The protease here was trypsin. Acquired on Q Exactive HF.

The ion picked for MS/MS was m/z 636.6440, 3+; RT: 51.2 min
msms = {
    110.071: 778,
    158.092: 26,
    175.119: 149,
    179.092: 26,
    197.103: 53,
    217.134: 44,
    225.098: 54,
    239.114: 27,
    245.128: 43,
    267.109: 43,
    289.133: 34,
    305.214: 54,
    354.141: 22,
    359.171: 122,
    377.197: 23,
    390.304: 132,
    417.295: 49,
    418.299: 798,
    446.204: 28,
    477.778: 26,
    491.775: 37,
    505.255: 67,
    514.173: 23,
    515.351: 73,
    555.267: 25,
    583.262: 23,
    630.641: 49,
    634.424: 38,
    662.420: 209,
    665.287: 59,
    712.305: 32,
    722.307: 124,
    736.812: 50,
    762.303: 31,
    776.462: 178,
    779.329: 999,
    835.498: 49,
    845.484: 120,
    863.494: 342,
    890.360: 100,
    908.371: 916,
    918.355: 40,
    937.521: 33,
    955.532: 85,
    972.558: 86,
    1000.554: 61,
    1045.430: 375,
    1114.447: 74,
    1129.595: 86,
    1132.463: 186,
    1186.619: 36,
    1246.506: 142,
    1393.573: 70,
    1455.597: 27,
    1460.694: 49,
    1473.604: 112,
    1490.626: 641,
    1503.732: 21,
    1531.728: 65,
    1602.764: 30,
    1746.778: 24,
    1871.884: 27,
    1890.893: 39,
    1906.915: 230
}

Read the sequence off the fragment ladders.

With a charge of 3+, the precursor at m/z 636.6440 amounts to 1906.910 Da as a neutral molecule.

y ladder (C-terminus first), start = water + proton (19.018):
y1 175.119: +156.101 = R
y3 377.197: +202.078 = possibly A + M, or D + S, or T + T (order not shown)
y(n) 505.255: +128.058 = possibly Q, or A + G (order not shown)
y(n) 665.287: +160.032 = C(+57.02)
y(n) 722.307: +57.020 = G
y(n) 779.329: +57.022 = G
y(n) 908.371: +129.042 = E
y(n) 1045.430: +137.059 = H
y(n) 1132.463: +87.033 = S
y(n) 1246.506: +114.043 = N
y(n) 1393.573: +147.067 = F
y(n) 1490.626: +97.053 = P
Intact peptide (MH+) less the final y ion: 417.29 = L/I with the terminal +304.21

b series, reading in from the N-terminus, initial value a proton (1.007):
b1 418.299: +417.292 = L/I with the terminal +304.21
b2 515.351: +97.052 = P
b3 662.420: +147.069 = F
b4 776.462: +114.042 = N
b5 863.494: +87.032 = S
b6 1000.554: +137.060 = H
b7 1129.595: +129.041 = E
b8 1186.619: +57.024 = G
b(n) 1460.694: +274.075 = possibly C(+57.02) + N (order not shown)
b(n) 1531.728: +71.034 = A
b(n) 1602.764: +71.036 = A
Interval from the last b ion to the full peptide (MH+ less H2O): 287.14 = possibly M + R, or T + W (order not shown)

Across the two ladders, b 1460.694 to the complement of y 505.255: 57.02 = G
Across the two ladders, b 1602.764 to the complement of y 175.119: 131.04 = M

Result: [+304.2071]-IPFNSHEGGC[+57.0215]GAAMR, 1906.910 Da (calculated). Caveat: nothing in these steps tells L from I.

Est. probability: 99%
Peak identities: {"Imm-H": 110.071, "y1-NH3": 158.092, "y1": 175.119, "int(SH-CO)": 197.103, "int(PF-CO)": 217.134, "int(SH)": 225.098, "int(HE-CO)": 239.114, "int(PF)": 245.128, "int(HE)": 267.109, "y2-NH3": 289.133, "intact tag": 305.214, "int(SHE)": 354.141, "int(PFN)": 359.171, "y3": 377.197, "a1": 390.304, "b1": 418.299, "int(PFNS)": 446.204, "b6-H2O²⁺": 491.775, "y5": 505.255, "b2": 515.351, "int(PFNSH)": 583.262, "parent-H2O³⁺": 630.641, "a3": 634.424, "b3": 662.420, "y6": 665.287, "int(PFNSHE)": 712.305, "y7": 722.307, "y14-H2O²⁺": 736.812, "y8-NH3": 762.303, "b4": 776.462, "y8": 779.329, "a5": 835.498, "b5-H2O": 845.484, "b5": 863.494, "y9-H2O": 890.360, "y9": 908.371, "a6": 972.558, "b6": 1000.554, "y10": 1045.430, "y11-H2O": 1114.447, "b7": 1129.595, "y11": 1132.463, "b8": 1186.619, "y12": 1246.506, "y13": 1393.573, "b11": 1460.694, "y14-NH3": 1473.604, "y14": 1490.626, "a12": 1503.732, "b12": 1531.728, "b13": 1602.764}